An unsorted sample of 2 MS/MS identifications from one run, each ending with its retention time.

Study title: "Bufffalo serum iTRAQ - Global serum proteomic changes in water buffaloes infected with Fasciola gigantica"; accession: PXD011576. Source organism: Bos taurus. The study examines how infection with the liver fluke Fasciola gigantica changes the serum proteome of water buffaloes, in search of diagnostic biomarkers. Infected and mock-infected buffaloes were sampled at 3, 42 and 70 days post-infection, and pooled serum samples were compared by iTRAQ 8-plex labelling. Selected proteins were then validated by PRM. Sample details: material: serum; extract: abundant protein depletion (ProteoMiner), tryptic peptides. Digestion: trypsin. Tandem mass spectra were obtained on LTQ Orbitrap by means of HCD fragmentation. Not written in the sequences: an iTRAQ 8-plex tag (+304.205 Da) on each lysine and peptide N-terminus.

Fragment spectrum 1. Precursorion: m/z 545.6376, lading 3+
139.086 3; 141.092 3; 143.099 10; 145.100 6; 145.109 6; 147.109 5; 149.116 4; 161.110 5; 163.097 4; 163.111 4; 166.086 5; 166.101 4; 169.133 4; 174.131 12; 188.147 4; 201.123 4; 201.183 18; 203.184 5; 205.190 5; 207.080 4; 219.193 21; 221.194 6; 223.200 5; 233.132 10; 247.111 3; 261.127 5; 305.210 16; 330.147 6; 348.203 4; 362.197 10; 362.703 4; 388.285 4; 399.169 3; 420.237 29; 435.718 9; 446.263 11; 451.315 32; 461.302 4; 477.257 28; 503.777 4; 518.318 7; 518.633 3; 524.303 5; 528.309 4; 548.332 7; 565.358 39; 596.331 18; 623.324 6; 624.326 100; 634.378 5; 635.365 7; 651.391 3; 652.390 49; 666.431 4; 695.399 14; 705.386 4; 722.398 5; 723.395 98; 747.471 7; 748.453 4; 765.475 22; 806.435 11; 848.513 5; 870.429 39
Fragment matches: 451.315 (y1+), 565.358 (y2+), 652.390 (y3+), 765.475 (y4+), 420.237 (b1+), 477.257 (b2+), 624.326 (b3+), 723.395 (b4+), 870.429 (b5+), 548.332 (y2-NH3+), 634.378 (y3-H2O+), 635.365 (y3-NH3+), 748.453 (y4-NH3+), 848.513 (y5-CH4SO+), 705.386 (b4-H2O+), 806.435 (b5-CH4SO+), 596.331 (a3+), 695.399 (a4+), 524.303 (p-CH4SO+++), 201.123 (LS internal), 233.132 (M[Oxidation]L-CO internal), 247.111 (VM[Oxidation] internal), 261.127 (M[Oxidation]L internal), 305.210 (tag ion)
Best match: N[Deamidated]GFVM[Oxidation]LSNK, probability 99%
RT: 36.7 min

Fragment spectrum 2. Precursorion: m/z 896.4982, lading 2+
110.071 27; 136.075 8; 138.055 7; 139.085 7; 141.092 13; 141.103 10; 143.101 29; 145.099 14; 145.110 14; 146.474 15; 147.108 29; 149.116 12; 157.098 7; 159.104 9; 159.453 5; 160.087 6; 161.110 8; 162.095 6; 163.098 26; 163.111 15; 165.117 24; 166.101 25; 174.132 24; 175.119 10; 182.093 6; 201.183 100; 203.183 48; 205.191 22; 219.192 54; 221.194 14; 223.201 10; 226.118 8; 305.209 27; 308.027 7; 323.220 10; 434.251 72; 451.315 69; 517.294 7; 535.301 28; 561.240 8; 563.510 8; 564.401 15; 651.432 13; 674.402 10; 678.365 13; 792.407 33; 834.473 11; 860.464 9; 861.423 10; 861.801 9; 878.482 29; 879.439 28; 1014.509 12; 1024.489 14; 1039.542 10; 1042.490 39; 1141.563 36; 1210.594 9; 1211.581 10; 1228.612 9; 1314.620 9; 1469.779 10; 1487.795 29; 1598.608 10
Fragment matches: 451.315 (y1+), 564.401 (y2+), 651.432 (y3+), 434.251 (b1+), 535.301 (b2+), 678.365 (b3+), 792.407 (b4+), 879.439 (b5+), 1042.490 (b6+), 1141.563 (b7+), 1228.612 (b8+), 517.294 (b2-H2O+), 861.423 (b5-H2O+), 1024.489 (b6-H2O+), 1210.594 (b8-H2O+), 1211.581 (b8-NH3+), 1014.509 (a6+), 136.075 (immonium Y)
Best match: ETE[Methyl]NSYVSLK, probability 90%
RT: 37.3 min